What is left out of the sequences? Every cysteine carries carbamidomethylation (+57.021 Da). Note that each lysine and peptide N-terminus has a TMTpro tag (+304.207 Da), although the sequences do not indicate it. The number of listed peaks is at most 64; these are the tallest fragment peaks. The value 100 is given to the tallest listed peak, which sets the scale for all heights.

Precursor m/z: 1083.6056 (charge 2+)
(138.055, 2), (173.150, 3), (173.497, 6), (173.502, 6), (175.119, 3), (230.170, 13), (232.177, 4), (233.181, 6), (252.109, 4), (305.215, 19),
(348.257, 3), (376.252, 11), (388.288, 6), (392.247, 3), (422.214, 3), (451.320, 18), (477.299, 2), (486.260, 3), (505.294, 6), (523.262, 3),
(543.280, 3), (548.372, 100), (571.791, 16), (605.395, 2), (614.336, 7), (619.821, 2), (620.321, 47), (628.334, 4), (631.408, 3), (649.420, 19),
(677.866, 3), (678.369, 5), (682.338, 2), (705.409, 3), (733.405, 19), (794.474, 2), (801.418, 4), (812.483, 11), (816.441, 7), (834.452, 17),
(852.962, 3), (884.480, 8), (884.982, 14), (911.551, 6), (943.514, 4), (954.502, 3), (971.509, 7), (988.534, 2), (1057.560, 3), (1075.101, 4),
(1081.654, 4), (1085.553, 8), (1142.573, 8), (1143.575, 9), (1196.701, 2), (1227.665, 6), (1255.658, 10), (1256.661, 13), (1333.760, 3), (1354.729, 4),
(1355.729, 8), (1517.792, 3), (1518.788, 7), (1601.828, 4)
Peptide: AEDITHNGIVYTPK [almost certain]
Modified residues: only the fixed ones
Molecular formula: C85[13C]14H158N20[15N]4O29
Calculated monoisotopic mass: 2165.1978 Da
Precursor mass error: -0.5 ppm
Intensity explained: 76%
Bonds covered: 13 of 13
Precursor neutral mass: 2165.197 Da
Peak identities: 451.320 y1 | 548.372 y2 | 649.420 y3 | 812.483 y4 | 911.551 y5 | 1081.654 y7 | 376.252 b1 | 505.294 b2 | 620.321 b3 | 733.405 b4 | 834.452 b5 | 971.509 b6 | 1085.553 b7 | 543.280 b7(2+) | 1142.573 b8 | 571.791 b8(2+) | 1255.658 b9 | 628.334 b9(2+) | 1354.729 b10 | 677.866 b10(2+) | 1517.792 b11 | 631.408 y3-H2O | 794.474 y4-H2O | 816.441 b5-H2O | 619.821 b9-NH3(2+) | 348.257 a1 | 477.299 a2 | 705.409 a4 | 943.514 a6 | 1057.560 a7 | 1227.665 a9 | 1075.101 p-NH3(2+) | 252.109 int. HN | 422.214 int. HNGI | 305.215 whole tag | 1143.575 b8+i | 1256.661 b9+i

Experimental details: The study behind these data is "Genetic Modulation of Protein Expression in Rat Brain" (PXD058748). Organism: Rattus norvegicus. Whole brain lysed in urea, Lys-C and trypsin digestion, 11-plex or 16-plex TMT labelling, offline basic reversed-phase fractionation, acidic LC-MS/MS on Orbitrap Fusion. Sample details: material: whole brain. Digestion was done with trypsin. Which instrument and fragmentation? Orbitrap Fusion and HCD.